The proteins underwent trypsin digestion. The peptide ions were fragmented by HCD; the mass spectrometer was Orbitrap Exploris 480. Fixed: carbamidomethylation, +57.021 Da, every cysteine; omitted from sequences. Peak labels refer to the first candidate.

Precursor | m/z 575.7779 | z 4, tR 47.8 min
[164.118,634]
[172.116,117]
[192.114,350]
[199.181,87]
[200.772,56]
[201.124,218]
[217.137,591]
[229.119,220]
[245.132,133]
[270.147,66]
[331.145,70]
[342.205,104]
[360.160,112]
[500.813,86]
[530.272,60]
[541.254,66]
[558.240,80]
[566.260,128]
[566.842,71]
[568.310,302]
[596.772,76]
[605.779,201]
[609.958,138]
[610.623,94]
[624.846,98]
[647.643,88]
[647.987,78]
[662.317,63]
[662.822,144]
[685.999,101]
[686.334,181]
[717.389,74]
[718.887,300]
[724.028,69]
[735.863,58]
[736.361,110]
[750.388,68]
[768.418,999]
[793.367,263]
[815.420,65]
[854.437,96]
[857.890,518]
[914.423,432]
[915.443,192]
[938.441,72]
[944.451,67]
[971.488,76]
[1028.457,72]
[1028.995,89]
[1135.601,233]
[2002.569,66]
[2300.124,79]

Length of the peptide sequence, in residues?
The peptide is 18 residues long.

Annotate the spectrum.
815.420: y6, 944.451: y7 +E, 541.254: y8^2 +H, 605.779: y9^2 +E, 662.317: y10^2 +L, 735.863: y11^2 +F, 793.367: y12^2 +D, 857.890: y13^2 +E, 914.423: y14^2 +L, 609.958: y14^3, 647.643: y15^3 +L, 685.999: y16^3 +D, 245.132: b2 +ML, 360.160: b3 +D, 596.772: y9-H2O^2, 568.310: b5-H2O, 217.137: a2, 342.205: int LDL, 686.334: y16^3 M+1

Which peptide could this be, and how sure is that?
MLDLLEDFLEHEGYKYER
Posterior probability: 99%
Also possible: none in contention

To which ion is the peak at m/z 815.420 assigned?
The signal at m/z 815.420 corresponds to y6, namely the last 6 residues (GYKYER), charge 1+.